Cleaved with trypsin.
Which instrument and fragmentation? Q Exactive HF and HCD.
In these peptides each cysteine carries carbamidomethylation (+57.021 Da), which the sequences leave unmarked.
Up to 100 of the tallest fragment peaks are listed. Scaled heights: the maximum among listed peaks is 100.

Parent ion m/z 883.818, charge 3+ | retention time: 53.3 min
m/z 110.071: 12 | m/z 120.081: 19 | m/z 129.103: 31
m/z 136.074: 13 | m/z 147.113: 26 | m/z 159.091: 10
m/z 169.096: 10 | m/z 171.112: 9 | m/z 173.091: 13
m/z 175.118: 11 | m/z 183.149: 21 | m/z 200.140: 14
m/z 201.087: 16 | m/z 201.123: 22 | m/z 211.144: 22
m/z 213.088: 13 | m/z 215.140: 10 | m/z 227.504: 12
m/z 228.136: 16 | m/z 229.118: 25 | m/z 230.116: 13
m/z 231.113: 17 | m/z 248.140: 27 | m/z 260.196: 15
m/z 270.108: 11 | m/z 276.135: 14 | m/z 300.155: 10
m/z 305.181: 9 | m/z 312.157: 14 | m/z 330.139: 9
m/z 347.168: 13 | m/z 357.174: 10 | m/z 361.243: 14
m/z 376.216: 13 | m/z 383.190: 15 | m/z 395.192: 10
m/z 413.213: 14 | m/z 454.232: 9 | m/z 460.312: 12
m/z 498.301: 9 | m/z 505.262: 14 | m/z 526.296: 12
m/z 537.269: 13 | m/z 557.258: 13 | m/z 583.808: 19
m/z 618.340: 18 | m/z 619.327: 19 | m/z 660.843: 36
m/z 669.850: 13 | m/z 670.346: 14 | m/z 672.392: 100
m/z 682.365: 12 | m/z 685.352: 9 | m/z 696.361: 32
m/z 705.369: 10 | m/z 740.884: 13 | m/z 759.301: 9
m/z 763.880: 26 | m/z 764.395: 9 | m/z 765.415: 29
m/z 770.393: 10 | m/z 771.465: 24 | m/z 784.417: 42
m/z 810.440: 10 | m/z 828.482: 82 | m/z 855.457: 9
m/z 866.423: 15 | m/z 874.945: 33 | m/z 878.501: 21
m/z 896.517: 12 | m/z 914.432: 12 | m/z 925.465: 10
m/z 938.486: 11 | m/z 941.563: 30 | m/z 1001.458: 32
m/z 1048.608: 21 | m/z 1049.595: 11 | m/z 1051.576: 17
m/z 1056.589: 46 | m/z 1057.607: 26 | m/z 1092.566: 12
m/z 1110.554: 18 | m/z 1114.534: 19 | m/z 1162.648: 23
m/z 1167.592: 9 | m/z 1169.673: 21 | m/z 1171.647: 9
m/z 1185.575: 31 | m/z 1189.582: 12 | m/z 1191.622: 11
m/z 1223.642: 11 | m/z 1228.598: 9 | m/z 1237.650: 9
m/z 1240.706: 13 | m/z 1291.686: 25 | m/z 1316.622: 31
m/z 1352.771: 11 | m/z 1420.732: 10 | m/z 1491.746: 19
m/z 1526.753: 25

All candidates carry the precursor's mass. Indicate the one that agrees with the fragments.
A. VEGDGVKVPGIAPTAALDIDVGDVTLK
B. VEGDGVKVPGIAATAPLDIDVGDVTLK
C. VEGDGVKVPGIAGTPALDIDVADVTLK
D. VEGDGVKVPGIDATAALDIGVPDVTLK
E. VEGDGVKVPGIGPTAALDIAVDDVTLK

D - VEGDGVKVPGIDATAALDIGVPDVTLK.

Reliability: 99%
Annotated peaks: y(1)-H2O (129.10) | y(1) (147.11) | a(2) (201.12) | b(2) (229.12) | y(2) (260.20) | IDA internal (300.16) | VPD internal (312.16) | GIDA internal (357.17) | y(3) (361.24) | PGID internal (383.19) | PGIDA internal (454.23) | y(4) (460.31) | b(11)^2+ (526.30) | b(6) (557.26) | b(12)^2+ (583.81) | b(13)^2+ (619.33) | b(14)-H2O^2+ (660.84) | b(14)^2+ (669.85) | b(14)^2+ M+1 (670.35) | y(6) (672.39) | b(7) (685.35) | b(15)-H2O^2+ (696.36) | b(15)^2+ (705.37) | b(16)^2+ (740.88) | y(7) (771.47) | b(8) (784.42) | y(8) (828.48) | b(10) (938.49) | y(9) (941.56) | b(11) (1051.58) | y(10) (1056.59) | y(11) (1169.67) | b(13) (1237.65) | y(12) (1240.71)